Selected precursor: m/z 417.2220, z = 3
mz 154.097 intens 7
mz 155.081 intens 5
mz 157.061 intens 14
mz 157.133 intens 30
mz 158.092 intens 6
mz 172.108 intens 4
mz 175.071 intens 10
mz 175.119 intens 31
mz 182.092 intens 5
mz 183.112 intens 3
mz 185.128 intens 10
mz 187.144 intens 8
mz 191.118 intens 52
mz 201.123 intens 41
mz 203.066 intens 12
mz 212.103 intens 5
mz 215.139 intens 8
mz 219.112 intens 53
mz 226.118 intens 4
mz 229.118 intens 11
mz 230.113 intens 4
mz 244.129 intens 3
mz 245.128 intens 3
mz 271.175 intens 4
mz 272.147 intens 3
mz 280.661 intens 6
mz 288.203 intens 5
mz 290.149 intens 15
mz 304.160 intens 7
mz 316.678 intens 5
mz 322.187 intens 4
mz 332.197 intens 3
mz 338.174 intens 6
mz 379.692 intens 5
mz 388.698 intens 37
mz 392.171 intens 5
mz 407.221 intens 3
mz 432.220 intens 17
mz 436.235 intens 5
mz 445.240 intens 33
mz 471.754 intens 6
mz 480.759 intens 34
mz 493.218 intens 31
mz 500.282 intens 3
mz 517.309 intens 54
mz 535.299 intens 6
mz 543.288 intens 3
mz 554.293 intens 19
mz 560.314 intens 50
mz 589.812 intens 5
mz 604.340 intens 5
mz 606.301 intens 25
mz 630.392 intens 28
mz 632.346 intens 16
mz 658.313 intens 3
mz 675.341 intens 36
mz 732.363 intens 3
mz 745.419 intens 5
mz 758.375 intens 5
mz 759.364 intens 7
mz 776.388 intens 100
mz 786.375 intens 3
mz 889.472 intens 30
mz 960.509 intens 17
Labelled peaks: 776.388 y6; 219.112 internal-AF; 191.118 internal-AF-CO; 560.314 y4; 388.698 y6^2; 675.341 y5; 480.759 y8^2; 445.240 y7^2; 175.119 y1; 157.133 internal-AI-CO; 889.472 y7; 554.293 y9^2; 960.509 y8; 432.220 y3; 290.149 b3; 185.128 internal-AI; 215.139 internal-IT; 187.144 internal-IT-CO; 759.364 y6-NH3; 304.160 y2; 471.754 y8-H2O^2; 338.174 y5^2; 280.661 y4^2; 158.092 y1-NH3; 379.692 y6-H2O^2; 589.812 y10^2; 436.235 y7-H2O^2; 758.375 y6-H2O; 543.288 y4-NH3; 658.313 y5-NH3; 244.129 internal-DK; 272.147 y4-NH3^2; 332.197 internal-FAI
Peptide call: AAFAITDKQER - 0.99
Modified residues: none
Calculated mass: 1248.6463 Da
Precursor mass error: -1.7 ppm
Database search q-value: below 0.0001

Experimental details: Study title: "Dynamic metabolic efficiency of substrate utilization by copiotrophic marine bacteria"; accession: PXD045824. Species listed for the study: Alteromonas macleodii and Ruegeria pomeroyi DSS-3. Sample details: strain: DSS-3; material: cells; medium: acetate. The proteins had been digested by trypsin. The experiment used Orbitrap Fusion as its mass spectrometer.